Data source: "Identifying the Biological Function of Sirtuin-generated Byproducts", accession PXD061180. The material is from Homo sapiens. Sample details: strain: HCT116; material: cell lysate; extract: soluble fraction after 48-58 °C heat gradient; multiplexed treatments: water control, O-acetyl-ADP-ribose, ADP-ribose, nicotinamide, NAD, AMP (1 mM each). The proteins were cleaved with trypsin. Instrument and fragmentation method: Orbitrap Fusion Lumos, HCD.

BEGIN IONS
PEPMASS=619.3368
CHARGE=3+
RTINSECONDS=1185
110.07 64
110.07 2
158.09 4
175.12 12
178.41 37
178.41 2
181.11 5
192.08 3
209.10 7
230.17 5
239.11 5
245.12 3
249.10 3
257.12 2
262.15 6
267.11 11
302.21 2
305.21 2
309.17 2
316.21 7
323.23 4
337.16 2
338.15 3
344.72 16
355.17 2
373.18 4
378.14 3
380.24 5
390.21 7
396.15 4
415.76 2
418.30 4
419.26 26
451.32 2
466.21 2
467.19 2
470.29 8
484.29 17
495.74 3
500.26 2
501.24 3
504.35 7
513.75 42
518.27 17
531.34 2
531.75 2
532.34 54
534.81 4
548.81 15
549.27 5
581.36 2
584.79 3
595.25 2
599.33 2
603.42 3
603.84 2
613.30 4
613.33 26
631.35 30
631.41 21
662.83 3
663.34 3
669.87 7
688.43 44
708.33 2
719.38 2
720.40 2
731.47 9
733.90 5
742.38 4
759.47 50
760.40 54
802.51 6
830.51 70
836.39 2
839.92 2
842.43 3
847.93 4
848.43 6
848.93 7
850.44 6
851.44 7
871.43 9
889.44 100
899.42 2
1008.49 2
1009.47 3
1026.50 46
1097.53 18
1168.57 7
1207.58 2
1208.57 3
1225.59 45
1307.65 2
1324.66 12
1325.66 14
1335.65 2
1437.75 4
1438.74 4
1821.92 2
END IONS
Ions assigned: 889.44 = y7+, 830.51 = b6+, 110.07 = H immonium, 532.34 = b2+, 760.40 = y6+, 759.47 = b5+, 1026.50 = y8+, 1225.59 = y11+, 688.43 = b4+, 513.75 = y8++, 631.35 = y5+, 613.33 = b9++, 419.26 = b1+, 631.41 = b3+, 1097.53 = y9+, 484.29 = b7++, 518.27 = y4+, 548.81 = b8++, 1325.66 = y12+ iso1, 175.12 = y1+, 1324.66 = y12+, 267.11 = int. HE, 871.43 = y7-H2O+, 731.47 = a5+, 390.21 = y3+, 504.35 = a2+, 669.87 = b10++, 209.10 = int. AH, 1168.57 = y10+, 802.51 = a6+, 262.15 = y2+, 549.27 = y9++, 181.11 = int. AH-CO, 733.90 = b11++, 239.11 = int. HE-CO, 742.38 = y6-H2O+, 158.09 = y1-NH3+, 613.30 = y11++, 1438.74 = y13+ iso1, 373.18 = y3-NH3+, 396.15 = int. HEE, 1437.75 = y13+, 1208.57 = y11-NH3+, 603.42 = a3+, 338.15 = int. AHE, 378.14 = int. HEE-H2O, 249.10 = int. HE-H2O, 245.12 = y2-NH3+, 1009.47 = y8-NH3+, 584.79 = y10++, 501.24 = y4-NH3+, 663.34 = y12++ iso1, 662.83 = y12++, 305.21 = cleaved tag, 467.19 = int. AHEE, 1207.58 = y11-H2O+, 337.16 = int. GAAH, 257.12 = int. QQ, 1008.49 = y8-H2O+, 1307.65 = y12-NH3+, 500.26 = y4-H2O+, 719.38 = y13++
Candidate: [TMTpro]-NLVGAAHEELQQSR (near certain, 99%)
Theoretical neutral mass: 1854.9873 Da
Mass error: +0.7 ppm
Matched intensity: 85%
Bond coverage: 13 of 13
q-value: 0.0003
Protein's organism: Homo sapiens
Order not shown by the fragments: none